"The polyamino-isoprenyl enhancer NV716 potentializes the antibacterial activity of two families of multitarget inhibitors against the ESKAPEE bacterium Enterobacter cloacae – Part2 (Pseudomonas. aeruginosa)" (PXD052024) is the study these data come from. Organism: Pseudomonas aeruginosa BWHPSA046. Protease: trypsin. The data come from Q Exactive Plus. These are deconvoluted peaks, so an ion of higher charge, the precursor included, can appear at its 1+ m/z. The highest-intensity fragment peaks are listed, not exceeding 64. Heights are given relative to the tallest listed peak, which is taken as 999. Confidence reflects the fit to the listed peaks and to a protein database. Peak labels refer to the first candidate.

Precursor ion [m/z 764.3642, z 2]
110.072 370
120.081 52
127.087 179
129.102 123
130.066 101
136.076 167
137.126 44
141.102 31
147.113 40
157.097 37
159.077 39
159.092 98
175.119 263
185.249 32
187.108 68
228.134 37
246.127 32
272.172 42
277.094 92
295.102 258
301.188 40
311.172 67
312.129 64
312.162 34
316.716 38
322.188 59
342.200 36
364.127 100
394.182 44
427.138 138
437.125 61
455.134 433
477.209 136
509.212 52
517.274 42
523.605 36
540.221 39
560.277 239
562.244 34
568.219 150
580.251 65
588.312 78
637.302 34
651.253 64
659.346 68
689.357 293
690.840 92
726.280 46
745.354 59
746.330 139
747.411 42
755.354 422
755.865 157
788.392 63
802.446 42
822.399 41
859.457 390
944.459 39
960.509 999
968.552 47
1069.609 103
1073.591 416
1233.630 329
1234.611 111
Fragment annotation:
mz,ion
110.07,imm(H)
159.08,int. TG
175.12,y1
277.09,b2-H2O
295.10,b2
427.14,a3
437.13,b3-H2O
455.13,b3
517.27,y4
540.22,a4
568.22,b4
588.31,y5
651.25,b5-H2O
689.36,y6
726.28,b6
755.35,p-H2O 2+
755.87,p-NH3 2+
802.45,y7
859.46,y8
960.51,y9
1073.59,y10
1233.63,y11
Proposed sequence: [Formyl]-EHC[Carbamidomethyl]ITGITANVER [0.85]; another sequence or form [0.15]
Modifications: formylation on the N-terminus and carbamidomethylation on C3
Molecular formula: C62H102N20O23S
Theoretical neutral mass: 1526.7147 Da
Precursor mass error: -0.6 ppm
Intensity explained: 63%
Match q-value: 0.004
From protein: Aspartate ammonia-lyase (aspA, Q9HTD7)
Residues: 390-402
Taxon: Pseudomonas aeruginosa
Neutral mass: 1526.714 Da